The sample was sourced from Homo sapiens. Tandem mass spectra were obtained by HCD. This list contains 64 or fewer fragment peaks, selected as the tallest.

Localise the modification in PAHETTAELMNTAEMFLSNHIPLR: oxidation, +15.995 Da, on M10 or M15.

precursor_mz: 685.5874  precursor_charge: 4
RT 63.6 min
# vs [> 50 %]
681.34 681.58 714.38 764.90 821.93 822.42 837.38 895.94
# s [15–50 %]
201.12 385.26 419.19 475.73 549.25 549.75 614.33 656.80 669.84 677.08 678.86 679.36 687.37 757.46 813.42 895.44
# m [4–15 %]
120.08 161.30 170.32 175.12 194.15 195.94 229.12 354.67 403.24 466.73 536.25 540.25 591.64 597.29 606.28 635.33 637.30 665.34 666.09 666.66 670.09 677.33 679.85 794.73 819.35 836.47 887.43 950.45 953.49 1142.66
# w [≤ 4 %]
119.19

A modification at M10 accounts for y12++ at 714.38, y13++ at 764.90 and y14++ at 821.93, whereas one at M15 does not. Site = M10; peptide = PAHETTAELM(+15.99)NTAEMFLSNHIPLR.

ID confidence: confident
Fragment annotation:
* 120.08 = immonium F
* 175.12 = y1
* 201.12 = int LS
* 354.67 = b7++
* 385.26 = y3
* 419.19 = b8++
* 466.73 = b9-H2O++
* 475.73 = b9++
* 536.25 = b5
* 540.25 = b10-H2O++
* 549.25 = b10++
* 549.75 = b10++ 13C
* 597.29 = y15+++
* 606.28 = b11++
* 614.33 = y10++
* 637.30 = b6
* 656.80 = b12++
* 678.86 = y11++
* 681.34 = prec-NH3++++
* 681.58 = prec-NH3++++ 13C
* 714.38 = y12++
* 764.90 = y13++
* 813.42 = y14-NH3++
* 819.35 = b8-H2O
* 821.93 = y14++
* 822.42 = y14++ 13C
* 836.47 = y7
* 837.38 = b8
* 895.44 = y15++
* 895.94 = y15++ 13C
* 950.45 = b9